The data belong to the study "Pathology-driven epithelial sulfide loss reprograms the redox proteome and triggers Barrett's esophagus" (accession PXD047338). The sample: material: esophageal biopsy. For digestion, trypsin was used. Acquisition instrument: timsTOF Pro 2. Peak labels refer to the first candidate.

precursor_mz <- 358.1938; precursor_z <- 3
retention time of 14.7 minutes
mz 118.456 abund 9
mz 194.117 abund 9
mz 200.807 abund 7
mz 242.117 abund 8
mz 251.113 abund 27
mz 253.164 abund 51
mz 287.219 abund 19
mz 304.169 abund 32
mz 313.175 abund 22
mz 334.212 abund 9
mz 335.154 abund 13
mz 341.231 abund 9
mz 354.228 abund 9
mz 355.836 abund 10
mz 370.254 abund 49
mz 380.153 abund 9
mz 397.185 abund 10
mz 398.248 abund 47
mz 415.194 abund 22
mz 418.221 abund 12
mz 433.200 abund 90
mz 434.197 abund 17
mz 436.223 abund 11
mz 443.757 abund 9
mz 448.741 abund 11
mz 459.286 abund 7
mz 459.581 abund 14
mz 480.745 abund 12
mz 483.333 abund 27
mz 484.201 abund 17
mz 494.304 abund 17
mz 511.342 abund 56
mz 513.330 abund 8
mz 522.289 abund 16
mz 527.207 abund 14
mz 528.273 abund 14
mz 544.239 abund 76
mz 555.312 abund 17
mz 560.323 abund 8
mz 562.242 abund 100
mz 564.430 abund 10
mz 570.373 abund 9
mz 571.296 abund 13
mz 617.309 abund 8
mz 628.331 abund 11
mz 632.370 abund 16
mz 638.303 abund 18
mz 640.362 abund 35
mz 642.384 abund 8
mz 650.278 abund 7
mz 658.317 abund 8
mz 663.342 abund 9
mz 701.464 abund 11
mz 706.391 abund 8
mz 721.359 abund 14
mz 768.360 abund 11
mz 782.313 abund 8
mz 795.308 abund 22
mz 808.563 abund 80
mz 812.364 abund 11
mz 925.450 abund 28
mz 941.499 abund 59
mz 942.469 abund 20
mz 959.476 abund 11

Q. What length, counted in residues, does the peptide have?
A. 8 residues.

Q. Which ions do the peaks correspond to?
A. y3 433.200, y4 562.242, y7 959.476, b3 398.248, y3-18 415.194, b2-17 253.164, b4-17 494.304, a3 370.254

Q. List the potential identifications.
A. {"LRQLEEER": "98%"}

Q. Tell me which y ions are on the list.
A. y3, y4 and y7.

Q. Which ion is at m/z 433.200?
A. The ion at m/z 433.200 is y3, corresponding to the last 3 residues (EER), charge 1+.